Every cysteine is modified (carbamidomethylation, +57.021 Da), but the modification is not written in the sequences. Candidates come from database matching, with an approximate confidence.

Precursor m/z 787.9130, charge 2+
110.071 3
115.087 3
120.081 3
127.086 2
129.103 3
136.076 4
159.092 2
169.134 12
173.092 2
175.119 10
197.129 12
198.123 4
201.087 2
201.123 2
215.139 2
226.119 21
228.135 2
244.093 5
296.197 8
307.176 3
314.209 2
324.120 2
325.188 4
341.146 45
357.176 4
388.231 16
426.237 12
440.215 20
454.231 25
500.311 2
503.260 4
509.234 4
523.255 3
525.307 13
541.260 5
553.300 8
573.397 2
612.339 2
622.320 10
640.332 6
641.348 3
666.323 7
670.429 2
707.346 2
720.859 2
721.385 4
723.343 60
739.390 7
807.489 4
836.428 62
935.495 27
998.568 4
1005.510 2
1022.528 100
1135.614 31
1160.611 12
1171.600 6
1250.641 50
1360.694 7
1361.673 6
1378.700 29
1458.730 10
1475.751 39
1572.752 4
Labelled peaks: 175.119 is y1 +R; 388.231 is y3 +NV; 503.260 is y4 +D; 666.323 is y5 +Y; 723.343 is y6 +G; 836.428 is y7 +I; 935.495 is y8 +V; 1022.528 is y9 +S; 1135.614 is y10 +I; 1250.641 is y11 +D; 1378.700 is y12 +Q; 1475.751 is y13 +P; 197.129 is b2 +VP; 325.188 is b3 +Q; 440.215 is b4 +D; 553.300 is b5 +I; 640.332 is b6 +S; 1005.510 is y9-17; 1360.694 is y12-18; 1361.673 is y12-17; 1458.730 is y13-17; 307.176 is b3-18; 622.320 is b6-18; 721.385 is b7-18; 169.134 is a2; 525.307 is a5; 612.339 is a6; 198.123 is int. PQ-28; 201.123 is int. IS; 226.119 is int. PQ; 244.093 is int. QD; 341.146 is int. PQD; 357.176 is int. QDI; 454.231 is int. PQDI; 541.260 is int. PQDIS; 136.076 is imm(Y)
Candidate peptides:
* VPQDISVIGYDNVR - 0.99
Mods: none
Theoretical neutral mass: 1573.8100 Da
Precursor error: +0.9 ppm
Backbone bonds with an ion: 12 of 13
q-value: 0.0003
Protein match: HTH-type transcriptional repressor PurR (purR, A0A411ITF9)
Protein positions: 265-278
Species: Enterobacter cloacae
Residues whose order the peaks leave open: N12-V13

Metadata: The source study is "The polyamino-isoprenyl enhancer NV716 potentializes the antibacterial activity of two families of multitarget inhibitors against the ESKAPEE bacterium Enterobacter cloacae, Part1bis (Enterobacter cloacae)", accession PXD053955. Species of origin: Enterobacter cloacae. Sample conditions: strain: ATCC 23355; material: cell lysate; extract: streptavidin enrichment of click-labelled proteins. Cleaved with trypsin. Data acquired on Q Exactive Plus. The peak lists were processed by MaxQuant, which moves fragments of known charge to their 1+ m/z.